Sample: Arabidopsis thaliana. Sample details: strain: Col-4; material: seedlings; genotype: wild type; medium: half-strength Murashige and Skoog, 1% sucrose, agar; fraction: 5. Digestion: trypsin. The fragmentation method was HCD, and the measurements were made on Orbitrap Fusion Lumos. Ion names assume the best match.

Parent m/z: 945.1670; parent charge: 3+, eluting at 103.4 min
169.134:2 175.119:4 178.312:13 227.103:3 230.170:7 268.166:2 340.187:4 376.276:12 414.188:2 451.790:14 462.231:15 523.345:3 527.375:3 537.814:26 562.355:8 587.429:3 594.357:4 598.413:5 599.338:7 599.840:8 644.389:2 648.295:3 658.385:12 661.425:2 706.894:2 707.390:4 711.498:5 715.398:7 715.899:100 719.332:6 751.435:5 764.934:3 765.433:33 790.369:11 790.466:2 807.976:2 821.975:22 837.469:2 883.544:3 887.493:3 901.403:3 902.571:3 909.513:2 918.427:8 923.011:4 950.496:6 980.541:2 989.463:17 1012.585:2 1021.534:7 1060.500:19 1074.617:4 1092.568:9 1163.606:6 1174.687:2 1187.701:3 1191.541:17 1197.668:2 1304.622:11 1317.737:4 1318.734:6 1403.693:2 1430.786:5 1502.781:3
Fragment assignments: 175.119 [y1 +R]; 462.231 [y4 +SAE]; 648.295 [y6 +AD]; 719.332 [y7 +A]; 790.369 [y8 +A]; 918.427 [y9 +Q]; 989.463 [y10 +A]; 1060.500 [y11 +A]; 1191.541 [y12 +M]; 1304.622 [y13 +L]; 1403.693 [y14 +V]; 587.429 [b1 +(tmt)-K(tmt)]; 902.571 [b4 +ISD]; 451.790 [b4++]; 1074.617 [b6 +GD]; 537.814 [b6++]; 1187.701 [b7 +L]; 594.357 [b7++]; 658.385 [b8++ +Q]; 1430.786 [b9 +D]; 715.899 [b9++]; 765.433 [b10++ +V]; 821.975 [b11++ +L]; 887.493 [b12++ +M]; 923.011 [b13++ +A]; 901.403 [y9-NH3]; 706.894 [b9-H2O++]; 707.390 [b9-NH3++]; 230.170 [intact tag]
Suggested sequence: (tmt)-K(tmt)ISDGDLQDVLMAAQAAADSAER, firm, 99%
PTMs: a TMT 6/10/11-plex tag on the N-terminus and a TMT 6/10/11-plex tag on K1 | Calculated monoisotopic mass: 2832.4693 Da | Intensity explained: 70% | Backbone bonds with an ion: 16 of 22 | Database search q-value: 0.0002 | Neutral mass: 2832.479 Da
Probably mixed in: (tmt)-LALALGDENAVSMPVAAAANEAFK(tmt) (3+, m/z 944.52): 376.276 [y1]; 523.345 [y2]; 527.375 [b3]; 598.413 [b4]; 711.498 [b5]; 837.469 [y5]; 883.544 [b7]; 1012.585 [b8]; 1197.668 [b10]; 1317.737 [y11]